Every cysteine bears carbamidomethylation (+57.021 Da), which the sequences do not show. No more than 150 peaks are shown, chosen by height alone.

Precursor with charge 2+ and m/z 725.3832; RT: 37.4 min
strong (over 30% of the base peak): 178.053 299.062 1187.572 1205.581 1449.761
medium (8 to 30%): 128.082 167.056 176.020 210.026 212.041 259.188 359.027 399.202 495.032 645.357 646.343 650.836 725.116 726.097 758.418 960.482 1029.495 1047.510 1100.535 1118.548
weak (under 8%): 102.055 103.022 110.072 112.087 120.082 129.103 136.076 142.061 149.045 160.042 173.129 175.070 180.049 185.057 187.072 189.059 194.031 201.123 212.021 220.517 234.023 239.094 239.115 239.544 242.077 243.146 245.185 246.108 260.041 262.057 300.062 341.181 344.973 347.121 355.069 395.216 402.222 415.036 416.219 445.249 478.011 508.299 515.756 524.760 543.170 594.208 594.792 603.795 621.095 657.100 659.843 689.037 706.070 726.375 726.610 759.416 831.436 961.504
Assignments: 245.19: y2 +LL, 239.12: b2 +TH, 395.22: b3 +R, 508.30: b4 +I, 645.36: b5 +H, 831.44: b6 +W, 416.22: b6(2+), 960.48: b7 +E, 1047.51: b8 +S, 1118.55: b9 +A, 1205.58: b10 +S, 659.84: b11(2+) +L, 1029.50: b8-H2O, 1100.54: b9-H2O, 1187.57: b10-H2O, 650.84: b11-H2O(2+), 1449.76: precursor, 246.11: int(SAS), 102.06: imm(E), 110.07: imm(H), 112.09: imm(R-NH3)
Best hit: THRIHWESASLL
Match probability: 0.99
Also possible: none in contention
Modifications: none
Formula: C65H100N20O18
Calculated monoisotopic mass: 1448.7524 Da
Mass error: -0.4 ppm
Bonds covered: 10 of 11
Species: Homo sapiens
Residues the ladder does not order: T1-H2

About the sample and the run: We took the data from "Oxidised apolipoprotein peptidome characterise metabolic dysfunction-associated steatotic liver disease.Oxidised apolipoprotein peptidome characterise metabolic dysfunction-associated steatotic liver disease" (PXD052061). Sample species: Homo sapiens. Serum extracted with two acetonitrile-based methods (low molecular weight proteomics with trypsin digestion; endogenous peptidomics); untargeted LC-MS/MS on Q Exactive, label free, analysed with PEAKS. Sample details: material: serum. The workflow contained no protease digestion step. Which instrument? Q Exactive.